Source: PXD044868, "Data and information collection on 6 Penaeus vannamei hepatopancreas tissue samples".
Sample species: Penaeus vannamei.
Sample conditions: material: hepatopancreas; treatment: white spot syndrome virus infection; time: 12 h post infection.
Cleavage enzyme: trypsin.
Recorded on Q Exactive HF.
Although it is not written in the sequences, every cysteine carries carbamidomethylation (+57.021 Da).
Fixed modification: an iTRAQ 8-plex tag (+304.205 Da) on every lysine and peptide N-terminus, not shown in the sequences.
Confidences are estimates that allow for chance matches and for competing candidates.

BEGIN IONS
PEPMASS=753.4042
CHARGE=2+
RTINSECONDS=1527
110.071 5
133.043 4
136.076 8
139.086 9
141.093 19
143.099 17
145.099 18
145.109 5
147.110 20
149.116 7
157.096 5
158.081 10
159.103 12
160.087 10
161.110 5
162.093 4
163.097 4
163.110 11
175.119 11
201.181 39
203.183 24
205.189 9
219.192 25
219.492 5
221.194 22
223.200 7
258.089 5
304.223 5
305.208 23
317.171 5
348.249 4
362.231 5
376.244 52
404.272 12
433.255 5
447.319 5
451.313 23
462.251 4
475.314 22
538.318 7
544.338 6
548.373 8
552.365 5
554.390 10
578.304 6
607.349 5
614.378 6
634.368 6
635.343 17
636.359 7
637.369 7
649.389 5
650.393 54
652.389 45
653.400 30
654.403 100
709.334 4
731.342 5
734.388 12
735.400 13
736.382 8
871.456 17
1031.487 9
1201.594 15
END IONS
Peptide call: AVCPCYK, probability 95%
Modifications: only the fixed ones; Precursor error: -3.5 ppm; Bonds covered: 5 of 6; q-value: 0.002; Taxon: Penaeus vannamei
Marked peaks: 133.043 C(cam) immonium, 136.076 Y immonium, 305.208 cleaved tag, 348.249 a1, 376.244 b1, 447.319 a2, 451.313 y1, 475.314 b2, 607.349 a3, 614.378 y2, 635.343 b3, 871.456 y4, 1031.487 y5